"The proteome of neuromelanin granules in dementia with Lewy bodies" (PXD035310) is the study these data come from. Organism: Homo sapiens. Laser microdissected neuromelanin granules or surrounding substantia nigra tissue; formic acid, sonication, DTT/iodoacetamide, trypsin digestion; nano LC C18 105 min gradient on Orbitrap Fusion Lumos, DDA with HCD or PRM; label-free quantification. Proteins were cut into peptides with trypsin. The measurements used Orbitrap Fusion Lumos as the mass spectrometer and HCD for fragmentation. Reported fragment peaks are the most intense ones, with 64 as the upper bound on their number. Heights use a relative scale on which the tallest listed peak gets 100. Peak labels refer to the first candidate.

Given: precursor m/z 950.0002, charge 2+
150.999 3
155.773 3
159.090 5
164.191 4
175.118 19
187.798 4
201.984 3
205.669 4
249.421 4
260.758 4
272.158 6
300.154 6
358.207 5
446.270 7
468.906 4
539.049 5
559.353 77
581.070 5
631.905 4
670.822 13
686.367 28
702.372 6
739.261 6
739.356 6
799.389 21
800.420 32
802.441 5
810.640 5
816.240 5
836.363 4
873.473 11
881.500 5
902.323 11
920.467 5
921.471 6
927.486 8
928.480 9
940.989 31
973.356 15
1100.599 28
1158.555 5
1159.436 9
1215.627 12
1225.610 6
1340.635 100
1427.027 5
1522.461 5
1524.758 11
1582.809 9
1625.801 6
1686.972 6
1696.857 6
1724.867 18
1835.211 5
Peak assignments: y(1) = 175.118; y(4) = 446.270; y(5) = 559.353; y(7) = 802.441; y(8) = 873.473; y(10) = 1100.599; y(11) = 1215.627; y(12)++ = 686.367; y(14)++ = 800.420; b(2) = 300.154; b(6) = 799.389; b(10) = 1225.610; b(11) = 1340.635; b(11)++ = 670.822; b(13) = 1524.758; b(14) = 1625.801; b(15) = 1724.867; y(3)-NH3 = 358.207; y(14)-NH3 = 1582.809; a(2) = 272.158; p-H2O++ = 940.989
Interpretation: (+57.02)-LEVERDNLAQDLATVR 40%; or LE(+57.02)VERDNLAQDLATVR 25%